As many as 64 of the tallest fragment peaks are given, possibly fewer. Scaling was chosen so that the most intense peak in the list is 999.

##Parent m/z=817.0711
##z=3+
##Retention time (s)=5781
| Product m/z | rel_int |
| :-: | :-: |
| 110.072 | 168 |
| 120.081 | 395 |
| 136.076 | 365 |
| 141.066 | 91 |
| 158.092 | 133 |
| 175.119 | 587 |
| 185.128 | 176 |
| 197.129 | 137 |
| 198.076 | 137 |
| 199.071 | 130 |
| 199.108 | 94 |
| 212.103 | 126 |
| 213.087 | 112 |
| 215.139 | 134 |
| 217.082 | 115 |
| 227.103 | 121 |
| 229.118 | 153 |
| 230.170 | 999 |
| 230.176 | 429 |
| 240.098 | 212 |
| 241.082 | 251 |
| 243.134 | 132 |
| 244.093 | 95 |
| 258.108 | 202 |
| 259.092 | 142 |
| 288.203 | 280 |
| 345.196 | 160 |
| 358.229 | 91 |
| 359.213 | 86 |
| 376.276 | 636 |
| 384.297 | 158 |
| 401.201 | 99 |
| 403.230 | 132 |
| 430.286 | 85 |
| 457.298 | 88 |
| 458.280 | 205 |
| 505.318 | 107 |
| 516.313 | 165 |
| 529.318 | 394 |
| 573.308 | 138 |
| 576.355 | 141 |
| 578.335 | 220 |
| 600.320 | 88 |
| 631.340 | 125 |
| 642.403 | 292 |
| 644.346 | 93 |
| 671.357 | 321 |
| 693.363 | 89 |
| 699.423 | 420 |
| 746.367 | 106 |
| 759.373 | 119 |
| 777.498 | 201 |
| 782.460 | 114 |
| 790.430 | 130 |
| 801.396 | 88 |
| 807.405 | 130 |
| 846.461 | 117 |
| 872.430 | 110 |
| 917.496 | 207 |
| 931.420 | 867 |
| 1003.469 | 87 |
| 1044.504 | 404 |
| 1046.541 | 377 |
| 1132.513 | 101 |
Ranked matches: {"[+229.1629]-DIALGM[+15.9949]QTEIEEQDDILDR": "99%"}
Modified residues: a TMT 6/10/11-plex tag on the N-terminus and oxidation on M6
Molecular formula: C99[13C]4H170N25[15N]O40S
Calculated monoisotopic mass: 2448.1893 Da
Error: +0.9 ppm
Backbone bonds with an ion: 13 of 18
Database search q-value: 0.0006
Protein's organism: Homo sapiens
Assignments: 175.119 -> y1, 403.230 -> y3, 516.313 -> y4, 631.340 -> y5, 746.367 -> y6, 1003.469 -> y8, 1132.513 -> y9, 345.196 -> b1, 458.280 -> b2, 529.318 -> b3, 642.403 -> b4, 699.423 -> b5, 846.461 -> b6, 158.092 -> y1-NH3, 782.460 -> b6-CH4SO, 430.286 -> a2, 230.170 -> whole tag

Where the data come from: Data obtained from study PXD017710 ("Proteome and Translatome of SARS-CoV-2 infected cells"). The sample was sourced from Homo sapiens. Sample conditions: run type: fraction series; material: cells; fraction: 1. Digest: trypsin. These are HCD spectra acquired on Q Exactive HF.